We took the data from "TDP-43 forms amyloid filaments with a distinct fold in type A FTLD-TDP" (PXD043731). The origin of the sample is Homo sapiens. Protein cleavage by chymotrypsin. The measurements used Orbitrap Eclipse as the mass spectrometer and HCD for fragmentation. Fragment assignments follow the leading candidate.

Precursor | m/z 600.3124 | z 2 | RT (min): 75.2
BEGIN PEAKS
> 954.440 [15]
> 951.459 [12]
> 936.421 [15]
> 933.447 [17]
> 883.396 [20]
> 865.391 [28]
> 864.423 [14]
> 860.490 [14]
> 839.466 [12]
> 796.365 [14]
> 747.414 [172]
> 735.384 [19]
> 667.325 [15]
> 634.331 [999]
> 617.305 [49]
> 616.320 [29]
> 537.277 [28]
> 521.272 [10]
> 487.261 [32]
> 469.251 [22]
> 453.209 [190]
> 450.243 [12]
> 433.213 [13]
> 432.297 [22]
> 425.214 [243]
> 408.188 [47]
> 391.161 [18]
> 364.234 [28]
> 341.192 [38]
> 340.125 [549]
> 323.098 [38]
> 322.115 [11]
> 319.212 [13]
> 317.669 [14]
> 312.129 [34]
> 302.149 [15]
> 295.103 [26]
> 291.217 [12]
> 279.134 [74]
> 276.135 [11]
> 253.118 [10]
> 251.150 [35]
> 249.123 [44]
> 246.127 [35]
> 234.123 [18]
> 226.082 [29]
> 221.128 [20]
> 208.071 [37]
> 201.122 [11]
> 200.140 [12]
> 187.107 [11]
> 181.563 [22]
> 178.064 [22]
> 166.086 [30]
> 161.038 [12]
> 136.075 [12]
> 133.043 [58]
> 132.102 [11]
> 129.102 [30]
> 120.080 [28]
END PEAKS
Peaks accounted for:
166.086 → y1
450.243 → y3
537.277 → y4
634.331 → y5
317.669 → y5(2+)
747.414 → y6
860.490 → y7
226.082 → b2
340.125 → b3
453.209 → b4
276.135 → y2-H2O
616.320 → y5-H2O
617.305 → y5-NH3
208.071 → b2-H2O
322.115 → b3-H2O
323.098 → b3-NH3
312.129 → a3
425.214 → a4
341.192 → int(PSR)
469.251 → int(PSRQ)
120.080 → immonium F
Proposed peptide: [Gln->pyro-Glu]-QNNLLPSRQF
Reliability: high
Modified residues: cyclisation to pyroglutamate on the N-terminus
Share of listed intensity explained: 75%
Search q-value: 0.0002
From protein: Small ribosomal subunit protein uS8 (RPS15A, P62244)
Taxon: Homo sapiens
Measured neutral mass: 1198.610 Da
Order not fixed by the main ion series: Q1-N2, R8-Q9